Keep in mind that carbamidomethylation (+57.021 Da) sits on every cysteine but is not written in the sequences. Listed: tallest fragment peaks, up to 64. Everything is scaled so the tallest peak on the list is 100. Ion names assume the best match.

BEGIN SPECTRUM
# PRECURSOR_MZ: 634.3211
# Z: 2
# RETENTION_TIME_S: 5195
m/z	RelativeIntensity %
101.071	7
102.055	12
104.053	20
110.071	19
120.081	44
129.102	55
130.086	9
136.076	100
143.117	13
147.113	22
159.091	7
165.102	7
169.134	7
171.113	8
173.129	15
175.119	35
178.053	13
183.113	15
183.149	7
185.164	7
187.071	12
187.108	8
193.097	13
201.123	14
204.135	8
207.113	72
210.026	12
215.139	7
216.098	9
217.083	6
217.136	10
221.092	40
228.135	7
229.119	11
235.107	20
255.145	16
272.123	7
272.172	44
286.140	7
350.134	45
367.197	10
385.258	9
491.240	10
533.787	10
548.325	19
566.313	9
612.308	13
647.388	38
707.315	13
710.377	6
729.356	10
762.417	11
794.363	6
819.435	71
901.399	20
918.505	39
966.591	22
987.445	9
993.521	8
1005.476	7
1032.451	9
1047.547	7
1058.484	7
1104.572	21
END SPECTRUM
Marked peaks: 175.12 y(1); 272.17 y(2); 385.26 y(3); 548.33 y(4); 647.39 y(5); 762.42 y(6); 819.44 y(7); 918.51 y(8); 1047.55 y(9); 1104.57 y(10); 221.09 b(2); 350.13 b(3); 255.15 y(2)-NH3; 193.10 a(2); 187.07 internal GE; 201.12 internal EV-CO; 229.12 internal EV; 272.12 internal VGD; 286.14 internal GEV; 102.06 E immonium; 136.08 Y immonium
Leading candidate: YGEVGDVYIPR (99%)
Modified residues: none | Chemical formula: C58H86N14O18 | Calculated mass: 1266.6245 Da | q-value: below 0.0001 | From protein: Serine/arginine-rich splicing factor 2 (DPMN_025243, A0A9D4RD56) | Order taken from the database: none

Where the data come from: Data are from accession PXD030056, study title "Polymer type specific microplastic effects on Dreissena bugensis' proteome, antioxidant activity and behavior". The sample analysed here came from Dreissena rostriformis bugensis. Experimental condition: material: digestive gland. The digest was prepared with trypsin. These spectra were measured on Q Exactive HF-X.